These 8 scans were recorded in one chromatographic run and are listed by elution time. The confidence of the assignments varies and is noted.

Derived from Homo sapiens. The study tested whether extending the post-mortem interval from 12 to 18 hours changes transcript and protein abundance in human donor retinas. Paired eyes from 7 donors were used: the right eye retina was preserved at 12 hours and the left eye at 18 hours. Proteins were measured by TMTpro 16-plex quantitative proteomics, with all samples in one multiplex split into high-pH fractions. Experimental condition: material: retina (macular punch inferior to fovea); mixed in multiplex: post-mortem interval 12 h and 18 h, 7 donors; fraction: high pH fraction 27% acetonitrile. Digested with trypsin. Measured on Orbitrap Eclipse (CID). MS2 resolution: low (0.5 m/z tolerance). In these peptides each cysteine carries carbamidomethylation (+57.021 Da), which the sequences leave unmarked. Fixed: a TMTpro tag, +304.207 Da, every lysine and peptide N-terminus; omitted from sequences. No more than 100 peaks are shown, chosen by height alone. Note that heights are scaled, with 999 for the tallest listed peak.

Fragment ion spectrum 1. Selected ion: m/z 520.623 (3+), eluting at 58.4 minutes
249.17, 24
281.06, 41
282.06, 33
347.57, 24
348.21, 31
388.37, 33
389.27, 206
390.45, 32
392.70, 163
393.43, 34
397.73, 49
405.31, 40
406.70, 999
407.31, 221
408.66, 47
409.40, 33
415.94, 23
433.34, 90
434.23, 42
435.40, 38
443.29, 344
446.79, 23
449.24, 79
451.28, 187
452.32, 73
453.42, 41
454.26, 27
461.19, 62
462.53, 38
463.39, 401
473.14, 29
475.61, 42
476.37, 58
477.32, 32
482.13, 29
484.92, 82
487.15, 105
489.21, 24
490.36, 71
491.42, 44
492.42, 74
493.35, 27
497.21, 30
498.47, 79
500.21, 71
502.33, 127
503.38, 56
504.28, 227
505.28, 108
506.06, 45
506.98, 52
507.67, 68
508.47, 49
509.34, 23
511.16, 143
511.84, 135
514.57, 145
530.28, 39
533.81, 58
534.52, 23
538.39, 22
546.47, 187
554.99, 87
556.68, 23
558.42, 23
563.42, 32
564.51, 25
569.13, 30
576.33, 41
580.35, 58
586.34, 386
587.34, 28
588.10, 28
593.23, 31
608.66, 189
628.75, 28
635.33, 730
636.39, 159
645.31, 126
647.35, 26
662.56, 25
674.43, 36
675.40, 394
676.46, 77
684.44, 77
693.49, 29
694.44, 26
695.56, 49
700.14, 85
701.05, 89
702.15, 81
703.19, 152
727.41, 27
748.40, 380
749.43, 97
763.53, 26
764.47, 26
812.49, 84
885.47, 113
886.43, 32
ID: QLEHIMDLTR (99%)
Explained intensity: 51%
Peak identities:
- 389.27: y3
- 390.45: y3 iso1
- 405.31: a1
- 406.70: b4^2
- 433.34: b1
- 443.29: y7^2
- 463.39: b5^2
- 504.28: y4
- 546.47: b2
- 586.34: b7^2
- 635.33: y5
- 636.39: y5 iso1
- 675.40: b3
- 676.46: b3 iso1
- 748.40: y6
- 749.43: y6 iso1
- 812.49: b4
- 885.47: y7
- 886.43: y7 iso1

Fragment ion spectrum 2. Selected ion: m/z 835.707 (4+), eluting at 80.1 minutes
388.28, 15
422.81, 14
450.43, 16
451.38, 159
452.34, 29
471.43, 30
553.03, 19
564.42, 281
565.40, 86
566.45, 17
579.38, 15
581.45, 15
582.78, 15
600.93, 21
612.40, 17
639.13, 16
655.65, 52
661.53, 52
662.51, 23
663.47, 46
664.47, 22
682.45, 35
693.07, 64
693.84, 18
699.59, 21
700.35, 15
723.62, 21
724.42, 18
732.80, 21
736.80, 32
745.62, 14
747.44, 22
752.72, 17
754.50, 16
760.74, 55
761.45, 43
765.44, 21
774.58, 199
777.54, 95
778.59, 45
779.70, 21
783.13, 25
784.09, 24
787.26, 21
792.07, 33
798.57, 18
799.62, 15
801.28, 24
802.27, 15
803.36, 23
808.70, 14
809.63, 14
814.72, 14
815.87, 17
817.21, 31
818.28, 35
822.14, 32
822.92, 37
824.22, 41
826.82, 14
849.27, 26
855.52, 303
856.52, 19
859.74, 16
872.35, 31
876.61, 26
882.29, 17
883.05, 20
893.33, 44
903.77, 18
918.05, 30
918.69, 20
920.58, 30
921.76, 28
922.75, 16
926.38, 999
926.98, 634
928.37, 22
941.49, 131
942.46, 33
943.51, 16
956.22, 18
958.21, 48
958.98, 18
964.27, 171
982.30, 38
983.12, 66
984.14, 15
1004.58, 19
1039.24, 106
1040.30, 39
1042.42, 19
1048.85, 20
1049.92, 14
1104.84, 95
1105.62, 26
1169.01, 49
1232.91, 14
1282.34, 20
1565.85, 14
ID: KNPGVGN[Deamidated]GDDEAAELMQQVNVLK (85%); else KN[Deamidated]PGVGNGDDEAAELMQQVNVLK (10%)
Explained intensity: 19%
Peak identities (first sequence):
- 451.38: y1
- 452.34: y1 iso1
- 564.42: y2
- 565.40: y2 iso1
- 663.47: y3
- 664.47: y3 iso1
- 777.54: y4
- 778.59: y4 iso1
- 876.61: y5
- 918.05: b13^2
- 920.58: a3
- 1039.24: b15^2
- 1104.84: b16^2 or b5
- 1282.34: b19^2

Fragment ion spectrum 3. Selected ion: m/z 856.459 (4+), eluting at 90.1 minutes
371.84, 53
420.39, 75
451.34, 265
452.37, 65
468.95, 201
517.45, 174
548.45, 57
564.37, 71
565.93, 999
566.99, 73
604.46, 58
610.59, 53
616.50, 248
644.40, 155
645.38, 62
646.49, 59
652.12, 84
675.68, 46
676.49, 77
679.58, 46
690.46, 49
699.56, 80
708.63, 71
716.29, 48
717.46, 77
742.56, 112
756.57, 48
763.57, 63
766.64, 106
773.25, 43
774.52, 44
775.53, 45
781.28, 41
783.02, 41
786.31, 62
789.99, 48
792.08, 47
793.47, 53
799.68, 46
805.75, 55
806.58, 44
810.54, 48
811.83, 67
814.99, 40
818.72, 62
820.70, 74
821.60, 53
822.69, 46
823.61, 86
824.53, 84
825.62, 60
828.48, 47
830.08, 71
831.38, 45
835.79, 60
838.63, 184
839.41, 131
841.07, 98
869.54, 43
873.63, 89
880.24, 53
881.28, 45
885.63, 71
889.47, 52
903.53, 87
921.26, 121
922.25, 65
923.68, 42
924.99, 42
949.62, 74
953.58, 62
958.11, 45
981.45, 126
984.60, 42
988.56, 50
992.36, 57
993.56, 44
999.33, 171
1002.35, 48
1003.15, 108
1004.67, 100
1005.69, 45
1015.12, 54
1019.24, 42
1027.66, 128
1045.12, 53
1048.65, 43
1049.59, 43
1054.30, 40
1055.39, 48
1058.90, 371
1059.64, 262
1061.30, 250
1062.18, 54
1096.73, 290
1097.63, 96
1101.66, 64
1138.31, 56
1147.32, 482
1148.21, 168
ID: SVLLGVDLGSMDEEEEIATPPPPPPPK (99%)
Explained intensity: 39%
Peak identities:
- 451.34: y1
- 452.37: y1 iso1
- 468.95: y6^2
- 517.45: y7^2
- 548.45: y2
- 565.93: y8^2
- 604.46: b3
- 616.50: y9^2
- 652.12: y10^2
- 699.56: b4-H2O
- 717.46: b4
- 742.56: y4
- 774.52: b5
- 873.63: b6
- 988.56: b7
- 1004.67: b16^2
- 1061.30: b17^2
- 1096.73: b18^2
- 1101.66: b8
- 1147.32: b19^2

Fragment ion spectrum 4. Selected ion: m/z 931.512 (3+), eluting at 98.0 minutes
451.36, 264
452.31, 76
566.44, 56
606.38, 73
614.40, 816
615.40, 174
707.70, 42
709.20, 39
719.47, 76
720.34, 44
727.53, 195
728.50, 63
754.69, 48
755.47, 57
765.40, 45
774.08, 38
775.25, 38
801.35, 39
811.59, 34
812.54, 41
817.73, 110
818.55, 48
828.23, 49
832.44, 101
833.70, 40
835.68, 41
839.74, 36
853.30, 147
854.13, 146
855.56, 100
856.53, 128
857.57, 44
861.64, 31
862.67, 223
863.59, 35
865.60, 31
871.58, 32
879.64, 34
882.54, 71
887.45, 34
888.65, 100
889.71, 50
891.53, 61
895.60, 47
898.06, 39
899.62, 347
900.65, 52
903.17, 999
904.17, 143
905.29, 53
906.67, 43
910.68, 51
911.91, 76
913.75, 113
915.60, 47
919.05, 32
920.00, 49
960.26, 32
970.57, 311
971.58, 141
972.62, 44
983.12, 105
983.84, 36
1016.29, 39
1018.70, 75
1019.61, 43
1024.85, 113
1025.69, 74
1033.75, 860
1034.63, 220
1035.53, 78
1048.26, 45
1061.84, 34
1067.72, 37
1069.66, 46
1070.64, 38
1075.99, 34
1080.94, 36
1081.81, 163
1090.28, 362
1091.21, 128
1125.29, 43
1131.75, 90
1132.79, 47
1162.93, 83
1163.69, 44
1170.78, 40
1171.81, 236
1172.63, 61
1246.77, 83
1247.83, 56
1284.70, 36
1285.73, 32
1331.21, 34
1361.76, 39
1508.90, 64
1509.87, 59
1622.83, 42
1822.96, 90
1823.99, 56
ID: TTVLLADIN[Deamidated]DFNTVNEIYK (95%)
Explained intensity: 59%
Peak identities:
- 451.36: y1
- 452.31: y1 iso1
- 606.38: b3
- 614.40: y2
- 615.40: y2 iso1
- 719.47: b4
- 720.34: b4 iso1
- 727.53: y3
- 728.50: y3 iso1
- 774.08: y10^2
- 832.44: b5
- 856.53: y4
- 857.57: y4 iso1
- 862.67: b13^2
- 903.17: b14-H2O^2
- 970.57: y5
- 971.58: y5 iso1
- 1018.70: b7
- 1019.61: b7 iso1
- 1033.75: b16^2
- 1069.66: y6
- 1070.64: y6 iso1
- 1090.28: b17^2
- 1131.75: b8
- 1132.79: b8 iso1
- 1170.78: y7
- 1171.81: b18^2
- 1246.77: b9
- 1247.83: b9 iso1
- 1284.70: y8
- 1285.73: y8 iso1
- 1361.76: b10
- 1508.90: b11
- 1509.87: b11 iso1
- 1622.83: b12
- 1822.96: b14
- 1823.99: b14 iso1

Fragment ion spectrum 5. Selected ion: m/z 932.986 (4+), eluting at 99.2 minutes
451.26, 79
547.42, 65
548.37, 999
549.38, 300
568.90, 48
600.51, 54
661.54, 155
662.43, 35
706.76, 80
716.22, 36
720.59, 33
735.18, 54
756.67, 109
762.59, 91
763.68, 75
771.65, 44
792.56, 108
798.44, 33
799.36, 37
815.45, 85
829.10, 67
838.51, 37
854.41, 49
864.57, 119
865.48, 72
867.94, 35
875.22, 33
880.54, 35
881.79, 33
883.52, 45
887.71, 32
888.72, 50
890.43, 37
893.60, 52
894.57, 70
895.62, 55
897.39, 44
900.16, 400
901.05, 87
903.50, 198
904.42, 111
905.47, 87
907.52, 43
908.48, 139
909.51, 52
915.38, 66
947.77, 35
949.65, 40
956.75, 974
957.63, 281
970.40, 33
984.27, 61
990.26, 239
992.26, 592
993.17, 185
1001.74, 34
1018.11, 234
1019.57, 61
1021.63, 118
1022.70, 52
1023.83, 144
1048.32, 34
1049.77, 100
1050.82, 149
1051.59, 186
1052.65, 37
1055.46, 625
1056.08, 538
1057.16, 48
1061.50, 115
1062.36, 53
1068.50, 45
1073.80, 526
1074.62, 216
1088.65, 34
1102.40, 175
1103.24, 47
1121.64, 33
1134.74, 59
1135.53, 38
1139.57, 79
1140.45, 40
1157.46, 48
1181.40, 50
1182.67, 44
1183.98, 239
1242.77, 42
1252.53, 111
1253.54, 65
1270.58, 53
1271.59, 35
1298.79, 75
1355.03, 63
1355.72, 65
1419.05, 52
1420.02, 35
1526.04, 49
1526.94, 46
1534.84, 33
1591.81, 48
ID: ADIIHACDIVEDAAIAYGYNN[Deamidated]IQMTLPK (45%); else ADIIHACDIVEDAAIAYGYN[Deamidated]NIQMTLPK (35%); else other (20%)
Peak identities (first sequence):
- 451.26: y1
- 548.37: y2
- 549.38: y2 iso1
- 661.54: y3
- 662.43: y3 iso1
- 706.76: b10^2
- 762.59: y4
- 792.56: y11^2
- 854.41: b5
- 864.57: b13^2
- 893.60: y5
- 900.16: b14^2
- 907.52: b6-H2O
- 956.75: b15^2
- 992.26: b16^2
- 1001.74: y15^2
- 1021.63: y6
- 1022.70: y6 iso1
- 1073.80: b17^2
- 1102.40: b18^2
- 1134.74: y7
- 1182.67: b8-H2O
- 1183.98: b19^2
- 1534.84: b25^2

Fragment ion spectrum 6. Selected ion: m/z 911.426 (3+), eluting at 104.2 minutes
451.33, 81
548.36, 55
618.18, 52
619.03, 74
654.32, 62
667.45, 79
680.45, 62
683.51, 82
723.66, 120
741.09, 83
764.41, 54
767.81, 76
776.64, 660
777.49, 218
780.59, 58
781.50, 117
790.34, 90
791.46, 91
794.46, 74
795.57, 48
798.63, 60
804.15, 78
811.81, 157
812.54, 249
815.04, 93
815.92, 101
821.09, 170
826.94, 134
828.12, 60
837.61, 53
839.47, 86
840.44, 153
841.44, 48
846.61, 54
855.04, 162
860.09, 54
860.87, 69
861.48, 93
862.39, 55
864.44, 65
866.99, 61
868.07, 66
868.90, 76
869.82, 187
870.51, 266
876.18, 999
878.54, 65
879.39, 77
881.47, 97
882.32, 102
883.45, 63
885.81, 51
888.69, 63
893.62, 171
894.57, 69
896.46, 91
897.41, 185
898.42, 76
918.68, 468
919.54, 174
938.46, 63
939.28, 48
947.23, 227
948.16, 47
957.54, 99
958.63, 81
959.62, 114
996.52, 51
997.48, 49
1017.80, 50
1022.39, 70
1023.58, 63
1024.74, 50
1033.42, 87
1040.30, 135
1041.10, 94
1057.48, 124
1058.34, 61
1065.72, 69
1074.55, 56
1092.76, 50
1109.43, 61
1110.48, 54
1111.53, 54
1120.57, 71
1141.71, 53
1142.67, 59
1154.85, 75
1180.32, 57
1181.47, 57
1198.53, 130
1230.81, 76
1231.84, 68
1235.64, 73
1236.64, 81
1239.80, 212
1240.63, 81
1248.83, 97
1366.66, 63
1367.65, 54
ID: VYINYYDMNAANVGWNN[Deamidated]STFA (45%); else VYINYYDMNAANVGWN[Deamidated]NSTFA (40%); else other (15%)
Peak identities (first sequence):
- 654.32: y6
- 680.45: b3
- 776.64: b10^2
- 794.46: b4
- 795.57: b4 iso1
- 811.81: b11^2
- 840.44: y7
- 841.44: y7 iso1
- 897.41: y8
- 898.42: y8 iso1
- 918.68: b13^2
- 947.23: b14^2
- 957.54: b5
- 996.52: y9
- 1040.30: b15^2
- 1120.57: b6
- 1181.47: y11
- 1198.53: b18^2
- 1235.64: b7
- 1239.80: b19-H2O^2
- 1248.83: b19^2

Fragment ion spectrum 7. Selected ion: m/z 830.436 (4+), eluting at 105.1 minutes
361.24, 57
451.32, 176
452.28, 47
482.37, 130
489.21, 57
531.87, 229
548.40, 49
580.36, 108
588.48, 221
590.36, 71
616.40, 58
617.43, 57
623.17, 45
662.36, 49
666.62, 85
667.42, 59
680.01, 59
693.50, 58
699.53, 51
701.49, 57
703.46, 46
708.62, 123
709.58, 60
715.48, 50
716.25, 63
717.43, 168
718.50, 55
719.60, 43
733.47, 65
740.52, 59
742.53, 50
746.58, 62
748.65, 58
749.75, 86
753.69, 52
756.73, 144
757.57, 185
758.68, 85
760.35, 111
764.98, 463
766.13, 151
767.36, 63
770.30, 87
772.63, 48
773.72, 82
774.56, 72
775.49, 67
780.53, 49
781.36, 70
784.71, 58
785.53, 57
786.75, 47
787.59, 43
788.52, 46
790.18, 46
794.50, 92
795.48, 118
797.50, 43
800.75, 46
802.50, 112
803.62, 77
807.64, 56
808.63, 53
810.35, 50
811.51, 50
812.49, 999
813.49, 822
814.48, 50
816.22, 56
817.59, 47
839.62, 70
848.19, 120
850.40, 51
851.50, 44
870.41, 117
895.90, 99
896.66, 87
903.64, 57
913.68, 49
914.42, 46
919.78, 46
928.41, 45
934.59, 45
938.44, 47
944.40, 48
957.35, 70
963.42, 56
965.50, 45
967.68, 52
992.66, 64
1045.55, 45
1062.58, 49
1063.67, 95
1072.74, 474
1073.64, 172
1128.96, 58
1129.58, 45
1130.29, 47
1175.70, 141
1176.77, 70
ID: SNLVGMGVIPLEYLPGEN[Deamidated]ADALGLTGQER (90%)
Explained intensity: 33%
Peak identities:
- 482.37: b7^2
- 588.48: b9^2
- 590.36: y5
- 703.46: y6
- 757.57: b5-H2O
- 758.68: b5-H2O iso1
- 760.35: y7
- 764.98: y15^2
- 812.49: y16-H2O^2
- 895.90: b14^2
- 1062.58: b8
- 1063.67: y20-H2O^2
- 1072.74: y20^2
- 1175.70: b9
- 1176.77: b9 iso1

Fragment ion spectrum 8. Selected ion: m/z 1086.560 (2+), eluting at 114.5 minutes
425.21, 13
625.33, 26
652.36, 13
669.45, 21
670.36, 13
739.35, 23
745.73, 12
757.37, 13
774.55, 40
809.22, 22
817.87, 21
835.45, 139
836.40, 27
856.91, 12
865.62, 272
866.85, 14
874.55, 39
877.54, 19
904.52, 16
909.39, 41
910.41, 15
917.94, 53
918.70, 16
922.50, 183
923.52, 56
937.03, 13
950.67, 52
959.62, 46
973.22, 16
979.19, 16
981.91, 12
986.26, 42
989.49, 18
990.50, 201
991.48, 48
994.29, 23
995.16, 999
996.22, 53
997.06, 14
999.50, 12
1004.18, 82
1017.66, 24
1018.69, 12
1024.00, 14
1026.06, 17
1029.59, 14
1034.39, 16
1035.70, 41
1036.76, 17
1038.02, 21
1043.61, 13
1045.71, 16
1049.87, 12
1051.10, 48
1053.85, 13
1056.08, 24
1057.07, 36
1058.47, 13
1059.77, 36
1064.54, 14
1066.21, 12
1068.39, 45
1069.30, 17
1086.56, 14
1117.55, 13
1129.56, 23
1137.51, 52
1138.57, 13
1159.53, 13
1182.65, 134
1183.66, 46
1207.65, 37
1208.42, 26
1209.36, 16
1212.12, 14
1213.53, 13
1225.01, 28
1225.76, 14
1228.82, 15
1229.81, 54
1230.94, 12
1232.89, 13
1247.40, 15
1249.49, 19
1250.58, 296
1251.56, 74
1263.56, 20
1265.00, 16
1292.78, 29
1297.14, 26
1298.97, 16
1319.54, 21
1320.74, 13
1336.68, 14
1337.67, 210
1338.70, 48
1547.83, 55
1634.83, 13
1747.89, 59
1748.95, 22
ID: NDNDNIFLSPLSISTAF (99%)
Explained intensity: 37%
Peak identities:
- 625.33: y6
- 835.45: y8
- 836.40: y8 iso1
- 922.50: y9
- 923.52: y9 iso1
- 990.50: b6
- 991.48: b6 iso1
- 1017.66: y10-H2O
- 1018.69: y10-H2O iso1
- 1035.70: y10
- 1036.76: y10 iso1
- 1137.51: b7
- 1138.57: b7 iso1
- 1182.65: y11
- 1183.66: y11 iso1
- 1250.58: b8
- 1251.56: b8 iso1
- 1337.67: b9
- 1338.70: b9 iso1
- 1547.83: b11
- 1747.89: b13
- 1748.95: b13 iso1